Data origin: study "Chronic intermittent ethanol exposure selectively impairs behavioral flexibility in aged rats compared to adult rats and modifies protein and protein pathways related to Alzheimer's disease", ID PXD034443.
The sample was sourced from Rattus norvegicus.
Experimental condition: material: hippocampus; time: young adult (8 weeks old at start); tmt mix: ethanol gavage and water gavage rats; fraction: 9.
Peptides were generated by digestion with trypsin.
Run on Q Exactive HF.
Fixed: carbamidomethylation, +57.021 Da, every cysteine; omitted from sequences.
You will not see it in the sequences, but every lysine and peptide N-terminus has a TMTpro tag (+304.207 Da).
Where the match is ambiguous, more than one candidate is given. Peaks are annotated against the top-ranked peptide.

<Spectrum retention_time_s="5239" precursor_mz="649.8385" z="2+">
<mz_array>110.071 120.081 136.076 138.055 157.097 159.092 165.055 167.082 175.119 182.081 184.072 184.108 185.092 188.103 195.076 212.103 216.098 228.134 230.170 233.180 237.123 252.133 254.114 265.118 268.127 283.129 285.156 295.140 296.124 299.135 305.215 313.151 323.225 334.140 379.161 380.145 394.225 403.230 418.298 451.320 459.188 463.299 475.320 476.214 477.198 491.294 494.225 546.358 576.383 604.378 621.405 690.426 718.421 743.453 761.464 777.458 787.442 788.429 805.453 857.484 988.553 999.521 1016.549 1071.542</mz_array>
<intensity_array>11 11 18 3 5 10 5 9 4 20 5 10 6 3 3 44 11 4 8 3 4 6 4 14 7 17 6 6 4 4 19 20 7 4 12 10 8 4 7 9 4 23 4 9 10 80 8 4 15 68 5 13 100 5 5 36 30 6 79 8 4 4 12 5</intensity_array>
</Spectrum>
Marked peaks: 182.08 y1 | 283.13 y2 | 494.23 y4 | 491.29 b1 | 604.38 b2 | 718.42 b3 | 805.45 b4 | 1016.55 b6 | 265.12 y2-H2O | 379.16 y3-H2O | 380.15 y3-NH3 | 476.21 y4-H2O | 477.20 y4-NH3 | 787.44 b4-H2O | 788.43 b4-NH3 | 999.52 b6-NH3 | 463.30 a1 | 576.38 a2 | 690.43 a3 | 777.46 a4 | 988.55 a6 | 157.10 SP-CO internal | 167.08 SP-H2O internal | 184.11 PN-CO internal | 185.09 SP internal | 188.10 NT-CO internal | 212.10 PN internal | 216.10 NT internal | 228.13 LN internal | 295.14 PNT-H2O internal | 299.14 NSP internal | 313.15 PNT internal | 136.08 immonium Y | 159.09 immonium W | 305.22 cleaved tag
Proposed sequence: WLNSPNTY (confidence 0.99)
Modified residues: only the fixed ones; Formula: C54[13C]7H88N12[15N]2O17; Error: -0.2 ppm; Intensity explained: 82%; Bonds covered: 6 of 7; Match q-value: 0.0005; From protein: Gamma-adducin (Add3, Q62847); Location: 439-446; Residues whose order the peaks leave open: P5-N6